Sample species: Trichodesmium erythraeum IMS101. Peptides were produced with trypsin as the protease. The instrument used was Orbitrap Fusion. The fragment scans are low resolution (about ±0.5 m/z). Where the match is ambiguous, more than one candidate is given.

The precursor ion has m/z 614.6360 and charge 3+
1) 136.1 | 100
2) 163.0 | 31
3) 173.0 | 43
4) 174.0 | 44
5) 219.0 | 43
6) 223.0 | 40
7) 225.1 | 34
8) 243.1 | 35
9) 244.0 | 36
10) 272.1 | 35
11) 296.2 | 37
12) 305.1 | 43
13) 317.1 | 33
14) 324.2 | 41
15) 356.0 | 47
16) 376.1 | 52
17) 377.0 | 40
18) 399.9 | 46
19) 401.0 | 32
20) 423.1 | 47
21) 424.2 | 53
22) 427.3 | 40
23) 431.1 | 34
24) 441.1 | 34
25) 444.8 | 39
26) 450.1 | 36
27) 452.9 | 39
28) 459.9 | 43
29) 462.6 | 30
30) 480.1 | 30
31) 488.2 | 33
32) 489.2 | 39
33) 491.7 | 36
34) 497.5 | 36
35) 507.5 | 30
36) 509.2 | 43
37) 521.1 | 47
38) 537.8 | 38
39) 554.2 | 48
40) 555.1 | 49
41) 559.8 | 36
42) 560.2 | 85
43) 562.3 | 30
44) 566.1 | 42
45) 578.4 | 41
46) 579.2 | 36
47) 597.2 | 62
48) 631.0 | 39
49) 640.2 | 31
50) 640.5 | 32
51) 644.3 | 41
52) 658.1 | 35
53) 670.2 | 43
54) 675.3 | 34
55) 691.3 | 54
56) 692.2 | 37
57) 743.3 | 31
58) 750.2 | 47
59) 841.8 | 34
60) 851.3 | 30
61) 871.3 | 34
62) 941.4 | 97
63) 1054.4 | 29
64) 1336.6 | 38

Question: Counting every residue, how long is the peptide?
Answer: A total of 16 residues.

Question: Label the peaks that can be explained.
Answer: 136.1: immonium Y, 173.0: b2, 376.1: y3, 462.6: y8-NH3²⁺ or y8-H2O²⁺, 489.2: b5 or y4, 560.2: y5, 675.3: b6, 691.3: y6, 941.4: y8, 1054.4: y9

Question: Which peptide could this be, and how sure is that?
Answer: ATMANWLLSYMAINDK
Confidence: 99%

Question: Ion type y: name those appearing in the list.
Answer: y3, y5, y6, y8 and y9.

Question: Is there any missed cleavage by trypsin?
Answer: No missed cleavages.

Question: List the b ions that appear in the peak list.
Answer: b2 and b6.